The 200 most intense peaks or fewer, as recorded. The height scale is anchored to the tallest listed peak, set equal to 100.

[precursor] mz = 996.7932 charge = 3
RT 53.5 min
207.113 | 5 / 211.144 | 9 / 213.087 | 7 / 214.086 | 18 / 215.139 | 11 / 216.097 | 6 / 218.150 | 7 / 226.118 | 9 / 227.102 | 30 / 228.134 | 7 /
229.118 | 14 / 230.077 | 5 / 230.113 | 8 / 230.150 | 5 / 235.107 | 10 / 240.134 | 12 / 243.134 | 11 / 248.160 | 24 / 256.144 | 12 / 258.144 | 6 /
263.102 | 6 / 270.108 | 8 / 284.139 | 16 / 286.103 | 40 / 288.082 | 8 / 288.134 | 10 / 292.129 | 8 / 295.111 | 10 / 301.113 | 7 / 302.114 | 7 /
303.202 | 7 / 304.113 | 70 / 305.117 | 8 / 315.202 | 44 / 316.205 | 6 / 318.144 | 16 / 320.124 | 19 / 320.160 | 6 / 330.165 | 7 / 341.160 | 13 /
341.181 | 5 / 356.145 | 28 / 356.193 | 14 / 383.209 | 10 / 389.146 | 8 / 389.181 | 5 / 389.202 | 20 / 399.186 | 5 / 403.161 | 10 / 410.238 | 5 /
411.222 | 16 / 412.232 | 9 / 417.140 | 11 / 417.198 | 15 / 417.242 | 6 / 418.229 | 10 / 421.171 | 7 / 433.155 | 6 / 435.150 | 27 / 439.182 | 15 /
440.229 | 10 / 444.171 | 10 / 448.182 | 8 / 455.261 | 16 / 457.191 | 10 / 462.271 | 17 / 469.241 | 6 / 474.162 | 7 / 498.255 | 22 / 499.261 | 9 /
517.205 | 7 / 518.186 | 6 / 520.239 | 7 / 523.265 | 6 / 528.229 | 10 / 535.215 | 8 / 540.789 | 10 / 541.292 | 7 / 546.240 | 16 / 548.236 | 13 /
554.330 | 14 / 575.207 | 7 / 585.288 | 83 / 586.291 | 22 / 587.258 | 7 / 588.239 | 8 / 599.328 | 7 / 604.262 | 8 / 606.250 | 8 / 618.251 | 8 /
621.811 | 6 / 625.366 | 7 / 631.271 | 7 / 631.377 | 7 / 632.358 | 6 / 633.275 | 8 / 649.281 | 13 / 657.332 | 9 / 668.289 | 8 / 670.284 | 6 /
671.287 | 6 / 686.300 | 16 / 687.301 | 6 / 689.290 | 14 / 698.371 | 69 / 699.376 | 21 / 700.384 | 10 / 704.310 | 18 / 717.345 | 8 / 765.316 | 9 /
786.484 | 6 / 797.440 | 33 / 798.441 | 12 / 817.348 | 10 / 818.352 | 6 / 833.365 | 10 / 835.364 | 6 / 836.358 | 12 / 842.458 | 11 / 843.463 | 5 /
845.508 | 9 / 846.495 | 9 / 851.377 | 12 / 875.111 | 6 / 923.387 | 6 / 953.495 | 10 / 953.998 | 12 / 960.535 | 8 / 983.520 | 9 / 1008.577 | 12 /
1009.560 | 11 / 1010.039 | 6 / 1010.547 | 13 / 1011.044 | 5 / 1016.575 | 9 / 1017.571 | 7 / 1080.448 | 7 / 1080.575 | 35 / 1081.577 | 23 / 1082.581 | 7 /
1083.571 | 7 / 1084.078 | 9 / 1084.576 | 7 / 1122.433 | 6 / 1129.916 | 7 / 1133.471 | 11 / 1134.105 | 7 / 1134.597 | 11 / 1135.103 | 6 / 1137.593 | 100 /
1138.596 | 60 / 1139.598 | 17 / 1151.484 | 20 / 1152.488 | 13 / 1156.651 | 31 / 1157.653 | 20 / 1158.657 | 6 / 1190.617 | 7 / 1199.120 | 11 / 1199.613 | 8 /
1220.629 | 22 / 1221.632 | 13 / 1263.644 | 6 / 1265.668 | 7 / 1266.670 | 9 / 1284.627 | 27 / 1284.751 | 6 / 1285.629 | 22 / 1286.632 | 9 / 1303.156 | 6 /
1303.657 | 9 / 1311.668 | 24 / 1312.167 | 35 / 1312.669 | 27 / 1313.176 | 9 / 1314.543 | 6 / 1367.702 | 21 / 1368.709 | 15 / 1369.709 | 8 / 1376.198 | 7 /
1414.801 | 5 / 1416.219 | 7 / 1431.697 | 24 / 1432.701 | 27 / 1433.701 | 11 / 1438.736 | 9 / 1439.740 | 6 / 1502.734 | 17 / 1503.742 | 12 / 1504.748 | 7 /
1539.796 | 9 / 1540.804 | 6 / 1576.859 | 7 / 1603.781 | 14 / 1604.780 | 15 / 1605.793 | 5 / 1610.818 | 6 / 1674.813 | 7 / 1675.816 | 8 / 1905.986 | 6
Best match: TSDIESAFGDGAYATAFM[Oxidation]GPWVISSYTK
Probability correct: 0.99
Not ruled out: none
Modified residues: oxidation on M18
Chemical formula: C135H194N30O45S
Calculated mass: 2987.3535 Da
Intensity explained: 54%
Backbone bonds with an ion: 22 of 27
From protein: Extracellular solute-binding protein family 1 (Cthe_1020, A3DE73)
Protein positions: 276-303
Peptide ends: one end was not made by the enzyme
Residues whose order the peaks leave open: T1-D3, G9-G11, T27-K28
Annotated peaks: 207.113: int. AY-CO, 215.139: int. IE-CO, 229.118: int. DI, 230.077: int. GDG, 230.150: y2-H2O, 235.107: int. AY, 243.134: int. IE, 248.160: y2, 284.139: y5-H2O++, 286.103: b3-H2O, 292.129: int. GAY, 295.111: int. FM[Oxidation], 301.113: int. GDGA, 302.114: int. M[Oxidation]GP, 304.113: b3, 305.117: b3 isotope, 320.124: int. FGD, 320.160: int. TAF, 330.165: int. IES, 341.160: int. GPW, 383.209: int. PWV, 389.202: a4, 399.186: b4-H2O, 411.222: y3, 417.198: b4, 439.182: int. SSYT, 440.229: int. GPWV, 498.255: y4, 499.261: y4 isotope, 528.229: b5-H2O, 540.789: y9++, 541.292: y9++ isotope, 546.240: b5, 585.288: y5, 586.291: y5 isotope, 633.275: b6, 686.300: b7-H2O, 687.301: b7-H2O isotope, 698.371: y6, 699.376: y6 isotope, 700.384: y6 2nd isotope, 704.310: b7, 797.440: y7, 798.441: y7 isotope, 833.365: b8-H2O, 851.377: b8, 983.520: y8, 1080.448: b11, 1080.575: y9, 1081.577: y9 isotope, 1082.581: y9 2nd isotope, 1133.471: b12-H2O, 1137.593: y10, 1138.596: y10 isotope, 1139.598: y10 2nd isotope, 1151.484: b12, 1152.488: b12 isotope, 1220.629: y11-CH4SO, 1221.632: y11-CH4SO isotope, 1284.627: y11, 1285.629: y11 isotope, 1286.632: y11 2nd isotope, 1314.543: b13, 1367.702: y12-CH4SO, 1368.709: y12-CH4SO isotope, 1369.709: y12-CH4SO 2nd isotope, 1431.697: y12, 1432.701: y12 isotope, 1433.701: y12 2nd isotope, 1438.736: y13-CH4SO, 1439.740: y13-CH4SO isotope, 1502.734: y13, 1503.742: y13 isotope, 1504.748: y13 2nd isotope, 1603.781: y14, 1604.780: y14 isotope, 1605.793: y14 2nd isotope, 1610.818: y15-CH4SO, 1674.813: y15, 1675.816: y15 isotope

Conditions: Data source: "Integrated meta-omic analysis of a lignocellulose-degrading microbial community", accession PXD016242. Experimental condition: organism: SEM1b microbial consortium (Ruminiclostridium thermocellum, Coprothermobacter proteolyticus, Methanothermobacter thermautotrophicus and others); material: cells from culture; medium: spruce cellulose medium; time: 18 h. Protease used: trypsin. Mass spectrometer Q Exactive, fragmentation HCD.